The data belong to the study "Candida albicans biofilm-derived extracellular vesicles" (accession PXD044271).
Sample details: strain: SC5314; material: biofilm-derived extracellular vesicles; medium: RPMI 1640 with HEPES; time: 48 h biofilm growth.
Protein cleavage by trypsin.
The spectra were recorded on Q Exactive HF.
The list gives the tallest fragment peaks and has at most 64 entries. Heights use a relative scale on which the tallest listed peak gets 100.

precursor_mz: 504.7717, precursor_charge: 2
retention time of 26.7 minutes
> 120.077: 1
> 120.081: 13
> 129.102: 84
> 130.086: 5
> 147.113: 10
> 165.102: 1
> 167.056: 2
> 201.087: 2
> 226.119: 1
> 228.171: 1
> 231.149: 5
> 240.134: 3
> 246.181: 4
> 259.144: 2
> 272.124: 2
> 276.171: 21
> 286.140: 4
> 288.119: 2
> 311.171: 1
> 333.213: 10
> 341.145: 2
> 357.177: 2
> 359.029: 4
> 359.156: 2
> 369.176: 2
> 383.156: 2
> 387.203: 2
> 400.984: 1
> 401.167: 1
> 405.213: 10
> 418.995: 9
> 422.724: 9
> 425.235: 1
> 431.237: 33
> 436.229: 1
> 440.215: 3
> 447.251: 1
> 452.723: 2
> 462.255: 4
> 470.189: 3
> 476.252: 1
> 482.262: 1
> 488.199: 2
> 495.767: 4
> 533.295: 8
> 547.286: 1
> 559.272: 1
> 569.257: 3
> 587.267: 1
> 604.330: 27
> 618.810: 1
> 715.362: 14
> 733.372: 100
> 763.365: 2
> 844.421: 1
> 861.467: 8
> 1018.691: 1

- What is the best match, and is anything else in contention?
  FKEAAESVK
Estimated confidence: 99%

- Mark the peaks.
  120.081 immonium F; 129.102 y1-H2O; 130.086 y1-NH3; 147.113 y1; 201.087 EA internal; 228.171 y2-H2O; 246.181 y2; 259.144 b2-NH3; 272.124 EAA internal; 276.171 b2; 288.119 AES internal; 333.213 y3; 359.156 AAES internal; 387.203 b3-H2O; 401.167 EAAE internal; 405.213 b3; 422.724 y8-NH3^2; 431.237 y8^2; 462.255 y4; 476.252 b4; 495.767 precursor-H2O^2; 533.295 y5; 547.286 b5; 604.330 y6; 715.362 y7-H2O; 733.372 y7; 763.365 b7; 844.421 b8-H2O; 861.467 y8

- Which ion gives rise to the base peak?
  m/z 733.372 is labelled y7, which refers to the last 7 residues (EAAESVK), charge 1+.